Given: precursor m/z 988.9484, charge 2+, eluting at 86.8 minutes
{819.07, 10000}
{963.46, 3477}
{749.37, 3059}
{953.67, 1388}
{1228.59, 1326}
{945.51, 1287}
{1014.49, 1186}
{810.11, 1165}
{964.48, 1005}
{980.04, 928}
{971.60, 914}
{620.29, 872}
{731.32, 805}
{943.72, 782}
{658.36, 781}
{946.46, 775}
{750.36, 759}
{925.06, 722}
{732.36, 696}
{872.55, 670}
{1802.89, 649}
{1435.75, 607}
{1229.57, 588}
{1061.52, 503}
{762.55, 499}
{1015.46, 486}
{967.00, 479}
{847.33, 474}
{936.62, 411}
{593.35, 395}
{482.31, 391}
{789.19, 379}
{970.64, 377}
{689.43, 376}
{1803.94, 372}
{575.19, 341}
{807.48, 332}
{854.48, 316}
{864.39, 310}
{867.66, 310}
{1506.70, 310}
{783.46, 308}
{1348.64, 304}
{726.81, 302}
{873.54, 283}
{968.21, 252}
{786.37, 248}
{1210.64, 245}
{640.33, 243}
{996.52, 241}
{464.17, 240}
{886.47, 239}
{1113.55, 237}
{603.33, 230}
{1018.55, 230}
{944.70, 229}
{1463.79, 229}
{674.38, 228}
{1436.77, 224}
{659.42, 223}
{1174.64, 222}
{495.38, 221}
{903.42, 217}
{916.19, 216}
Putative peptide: AGPDLASC(pam)LDVDEC(cam)RER - likely, 75%
Peak identities: 620.29 (y4); 749.37 (y5); 864.39 (y6); 963.46 (y7); 726.81 (y11²⁺); 762.55 (y12²⁺); 819.07 (y13²⁺); 925.06 (y15²⁺); 953.67 (y16²⁺); 786.37 (b8); 1014.49 (b10); 1113.55 (b11); 1228.59 (b12); 1802.89 (b16); 603.33 (y4-NH3); 731.32 (y5-H2O); 847.33 (y6-NH3); 945.51 (y7-H2O); 1061.52 (y8-NH3); 1174.64 (y9-NH3); 1348.64 (y10-NH3); 1506.70 (y12-NH3); 810.11 (y13-H2O²⁺); 996.52 (b10-H2O); 1210.64 (b12-H2O); 980.04 (precursor-H2O²⁺); 750.36 (y5 M+1); 964.48 (y7 M+1); 1015.46 (b10 M+1); 1229.57 (b12 M+1); 1803.94 (b16 M+1)

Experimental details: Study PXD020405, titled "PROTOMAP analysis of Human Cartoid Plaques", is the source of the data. The sample derives from Homo sapiens. Protein cleavage by trypsin. Fragmentation mode: CID. Fragment tolerance: 0.5 m/z.